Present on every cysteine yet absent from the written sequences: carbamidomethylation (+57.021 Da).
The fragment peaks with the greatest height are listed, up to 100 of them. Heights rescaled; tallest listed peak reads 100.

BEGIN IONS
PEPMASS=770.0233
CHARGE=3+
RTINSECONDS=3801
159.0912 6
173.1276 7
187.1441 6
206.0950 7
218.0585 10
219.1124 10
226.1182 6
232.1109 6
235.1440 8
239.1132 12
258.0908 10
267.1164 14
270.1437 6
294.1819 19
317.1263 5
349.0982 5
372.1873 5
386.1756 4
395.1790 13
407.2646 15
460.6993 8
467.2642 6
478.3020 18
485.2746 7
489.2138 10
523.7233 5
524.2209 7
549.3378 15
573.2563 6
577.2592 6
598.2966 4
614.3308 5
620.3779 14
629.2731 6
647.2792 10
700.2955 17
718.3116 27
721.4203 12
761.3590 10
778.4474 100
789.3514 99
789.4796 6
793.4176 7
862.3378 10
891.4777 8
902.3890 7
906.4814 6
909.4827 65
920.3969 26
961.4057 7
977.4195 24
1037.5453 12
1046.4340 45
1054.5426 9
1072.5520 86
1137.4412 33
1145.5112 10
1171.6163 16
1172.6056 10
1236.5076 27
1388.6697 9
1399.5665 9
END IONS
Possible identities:
1. THSYGTAAMGCVYMGTAAALFK 0.99
Mods: only the fixed ones
Calculated mass: 2307.0486 Da
Precursor mass error: -0.2 ppm
Bonds covered: 17 of 21
Protein: NADH dehydrogenase [ubiquinone] 1 alpha subcomplex subunit 11 (Ndufa11, Q9D8B4)
Residues: 105-126
Fragment annotation:
| m/z | ion |
|---|---|
| 218.0585 | int. GC |
| 239.1132 | b2 |
| 294.1819 | y2 |
| 317.1263 | int. GCV |
| 349.0982 | int. MGC |
| 386.1756 | b8-H2O++ |
| 395.1790 | b8++ |
| 407.2646 | y3 |
| 460.6993 | b9++ |
| 478.3020 | y4 |
| 489.2138 | b4 |
| 549.3378 | y5 |
| 620.3779 | y6 |
| 629.2731 | b6-H2O |
| 647.2792 | b6 |
| 700.2955 | b13++ |
| 718.3116 | b7 |
| 721.4203 | y7 |
| 761.3590 | a8 |
| 778.4474 | y8 |
| 789.3514 | b8 |
| 891.4777 | y9-H2O |
| 902.3890 | b9-H2O |
| 909.4827 | y9 |
| 920.3969 | b9 |
| 977.4195 | b10 |
| 1054.5426 | y10-H2O |
| 1072.5520 | y10 |
| 1137.4412 | b11 |
| 1171.6163 | y11 |
| 1236.5076 | b12 |
| 1388.6697 | y13 |
| 1399.5665 | b13 |

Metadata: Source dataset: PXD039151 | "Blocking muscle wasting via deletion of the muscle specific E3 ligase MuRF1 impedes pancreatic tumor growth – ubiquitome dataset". This one is from Mus musculus. Experimental condition: material: tibialis anterior muscle (pooled); extract: diGly (K-ε-GG) ubiquitin remnant peptide enrichment. The peptides result from digestion with trypsin. Spectra from Orbitrap Fusion Lumos, fragmentation method HCD.